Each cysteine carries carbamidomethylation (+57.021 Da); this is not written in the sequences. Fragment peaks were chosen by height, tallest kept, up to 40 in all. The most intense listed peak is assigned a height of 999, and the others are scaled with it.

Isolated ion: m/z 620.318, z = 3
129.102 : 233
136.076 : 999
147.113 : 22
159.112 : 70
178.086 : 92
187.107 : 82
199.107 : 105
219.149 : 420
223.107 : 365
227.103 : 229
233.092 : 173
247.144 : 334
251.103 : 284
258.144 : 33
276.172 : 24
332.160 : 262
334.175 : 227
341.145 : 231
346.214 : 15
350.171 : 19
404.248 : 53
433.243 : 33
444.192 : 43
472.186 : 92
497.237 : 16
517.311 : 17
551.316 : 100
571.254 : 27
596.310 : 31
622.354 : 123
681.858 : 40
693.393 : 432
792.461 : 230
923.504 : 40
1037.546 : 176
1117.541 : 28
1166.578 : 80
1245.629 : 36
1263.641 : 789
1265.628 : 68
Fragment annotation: [(147.113, "y1"), (404.248, "y3"), (551.316, "y4"), (622.354, "y5"), (693.393, "y6"), (792.461, "y7"), (923.504, "y8"), (1037.546, "y9"), (1263.641, "y11"), (681.858, "y12(2+)"), (251.103, "b2"), (350.171, "b3"), (497.237, "b4"), (596.310, "b5"), (129.102, "y1-H2O"), (258.144, "y2-H2O"), (1245.629, "y11-H2O"), (233.092, "b2-H2O"), (332.160, "b3-H2O"), (223.107, "a2"), (159.112, "internal SV-CO"), (187.107, "internal SV"), (199.107, "internal PE-CO"), (219.149, "internal VF-CO"), (227.103, "internal PE"), (247.144, "internal VF"), (276.172, "internal FK"), (334.175, "internal SVF"), (341.145, "internal PEN"), (346.214, "internal VFV"), (433.243, "internal SVFV"), (472.186, "internal PENM"), (571.254, "internal PENMV"), (136.076, "imm(Y)")]
Potential peptides:
#1 YSVFVPENMVAAFKEK: confident
Elemental formula: C87H131N19O24S; Calculated monoisotopic mass: 1857.9335 Da; Explained intensity: 95%; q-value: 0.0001; Protein match: Putative glyceraldehyde-3-phosphate dehydrogenase, phosphorylating (gap, A0A060HNE8); Protein positions: 80-95; Organism: Nitrososphaera viennensis; Neutral mass: 1857.932 Da; Residues the ladder does not order: Y1-S2, P6-E7, K14-E15

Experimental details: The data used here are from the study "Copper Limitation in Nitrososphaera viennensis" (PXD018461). Biological source: Nitrososphaera viennensis EN76. Recorded for this sample: strain: EN76; material: cells; treatment: copper limitation (TETA chelator); time: 13 days; extract: TRIzol protein extract. The peptides come from proteins digested with trypsin. MS instrument: Q Exactive Plus. The software merged each recognised isotope cluster into one peak at charge 1.